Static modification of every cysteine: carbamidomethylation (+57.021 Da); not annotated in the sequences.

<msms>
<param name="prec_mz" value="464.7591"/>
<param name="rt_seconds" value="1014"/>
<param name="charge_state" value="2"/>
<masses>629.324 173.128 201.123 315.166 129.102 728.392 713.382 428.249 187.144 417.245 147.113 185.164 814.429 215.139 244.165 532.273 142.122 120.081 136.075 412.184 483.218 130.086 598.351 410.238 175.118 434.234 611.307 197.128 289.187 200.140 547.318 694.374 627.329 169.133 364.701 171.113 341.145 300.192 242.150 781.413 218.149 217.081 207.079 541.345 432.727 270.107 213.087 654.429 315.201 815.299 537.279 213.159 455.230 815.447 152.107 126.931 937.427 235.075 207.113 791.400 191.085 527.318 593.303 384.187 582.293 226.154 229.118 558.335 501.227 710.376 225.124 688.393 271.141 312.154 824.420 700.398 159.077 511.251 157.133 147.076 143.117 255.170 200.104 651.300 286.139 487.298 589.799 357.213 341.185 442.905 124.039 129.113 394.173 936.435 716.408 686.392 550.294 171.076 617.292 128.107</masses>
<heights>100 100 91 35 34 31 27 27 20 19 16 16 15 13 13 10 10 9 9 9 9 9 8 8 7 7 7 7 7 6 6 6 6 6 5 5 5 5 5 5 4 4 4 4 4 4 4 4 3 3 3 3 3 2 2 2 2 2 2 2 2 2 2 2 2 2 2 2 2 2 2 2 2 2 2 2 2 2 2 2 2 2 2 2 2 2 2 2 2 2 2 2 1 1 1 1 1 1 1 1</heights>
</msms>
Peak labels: y1 +K = 147.113 | y2 +A = 218.149 | y3 +A = 289.187 | y5 +GA = 417.245 | y6 +D = 532.273 | y7 +P = 629.324 | y7 2+ = 315.166 | y8 +V = 728.392 | y8 2+ = 364.701 | b2 +SI = 201.123 | b3 +V = 300.192 | y1-H2O = 129.102 | y1-NH3 = 130.086 | y2-H2O = 200.140 | y8-H2O = 710.376 | a2 = 173.128 | int VP-CO = 169.133 | int IV-CO = 185.164 | int VP = 197.128 | int GAA = 200.104 | int PD = 213.087 | int IV = 213.159 | int PDG = 270.107 | int GAAA = 271.141 | int VPD = 312.154 | int PDGA = 341.145 | int PDGAA = 412.184 | int PDGAAA = 483.218
Candidate: SIVPDGAAAK, very strong, 99%
Monoisotopic mass: 927.5025 Da
Explained intensity: 62%
Cleavages seen: 7 of 9
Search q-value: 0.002

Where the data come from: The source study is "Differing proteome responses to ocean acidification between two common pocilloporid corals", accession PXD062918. Sample source (organism): Stylophora pistillata. Experimental condition: material: whole body tissue; treatment: seawater pCO2 ~940 ppm; time: 62 days; medium: seawater at 28 C; method: Q Exactive HF, label-free. The protease used was trypsin. Ions fragmented via HCD.